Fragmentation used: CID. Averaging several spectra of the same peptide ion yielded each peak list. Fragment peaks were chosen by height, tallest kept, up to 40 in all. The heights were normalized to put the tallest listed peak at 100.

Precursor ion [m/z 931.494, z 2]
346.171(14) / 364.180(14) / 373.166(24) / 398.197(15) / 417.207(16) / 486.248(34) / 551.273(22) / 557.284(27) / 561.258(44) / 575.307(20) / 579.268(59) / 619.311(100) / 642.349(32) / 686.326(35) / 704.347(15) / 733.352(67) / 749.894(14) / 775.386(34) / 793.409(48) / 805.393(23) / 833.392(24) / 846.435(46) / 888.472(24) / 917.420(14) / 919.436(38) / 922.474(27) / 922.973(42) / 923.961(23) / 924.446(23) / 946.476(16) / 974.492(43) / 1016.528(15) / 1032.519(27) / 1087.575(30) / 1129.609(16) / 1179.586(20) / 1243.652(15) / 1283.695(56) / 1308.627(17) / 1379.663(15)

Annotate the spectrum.
619.311 (y5), 733.352 (y6), 579.268 (b6), 1283.695 (y11), 793.409 (y15(2+)), 846.435 (y7), 561.258 (b6-18), 974.492 (y8), 922.973 (precursor-17(2+)), 775.386 (b8), 642.349 (y11(2+)), 1087.575 (y9), 922.474 (precursor-18(2+)), 888.472 (b9), 551.273 (a6), 417.207 (b4-18), 1129.609 (b11), 1016.528 (b10), 1243.652 (b12), 364.180 (b3), 749.894 (y14(2+)), 346.171 (b3-18)

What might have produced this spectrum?
LYSAGSPVLQLNPNNFK
Confidence: near certain